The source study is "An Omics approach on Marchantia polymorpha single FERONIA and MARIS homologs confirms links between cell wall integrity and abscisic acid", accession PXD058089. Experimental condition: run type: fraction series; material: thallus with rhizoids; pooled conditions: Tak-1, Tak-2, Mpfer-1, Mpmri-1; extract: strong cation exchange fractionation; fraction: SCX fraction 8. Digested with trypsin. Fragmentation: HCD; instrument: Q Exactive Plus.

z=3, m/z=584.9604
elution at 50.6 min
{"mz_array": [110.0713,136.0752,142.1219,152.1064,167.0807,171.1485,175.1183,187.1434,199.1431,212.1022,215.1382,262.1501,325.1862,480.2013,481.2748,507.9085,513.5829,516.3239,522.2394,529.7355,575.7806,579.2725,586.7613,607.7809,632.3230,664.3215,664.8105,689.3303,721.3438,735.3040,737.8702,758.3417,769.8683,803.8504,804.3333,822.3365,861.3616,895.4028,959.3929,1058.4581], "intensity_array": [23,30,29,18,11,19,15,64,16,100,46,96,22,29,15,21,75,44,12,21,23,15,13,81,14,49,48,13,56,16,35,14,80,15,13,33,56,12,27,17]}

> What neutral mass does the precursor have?
A neutral mass of 1751.859 Da follows from (m/z − 1.00728) × 3.

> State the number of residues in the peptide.
17 residues.

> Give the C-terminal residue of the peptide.
R, that is, arginine.

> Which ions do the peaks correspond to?
mz,ion
110.0713,imm H
171.1485,internal VV-CO
175.1183,y1+
187.1434,a2+
199.1431,internal VV
212.1022,internal PN
215.1382,b2+
262.1501,y2+
325.1862,internal PNI
480.2013,y9++
481.2748,internal PNIGV
513.5829,y15+++
529.7355,y10++
575.7806,y12-CH4SO++
579.2725,y11++
607.7809,y12++
632.3230,y13-CH4SO++
664.3215,y13++
721.3438,y14++
735.3040,y7+
737.8702,y15-CH4SO++
758.3417,y8-CH4SO+
769.8683,y15++
804.3333,y8-H2O+
822.3365,y8+
895.4028,y9-CH4SO+
959.3929,y9+
1058.4581,y10+

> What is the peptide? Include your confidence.
LTPNIGVVHSGM(ox)GPDSR, 0.99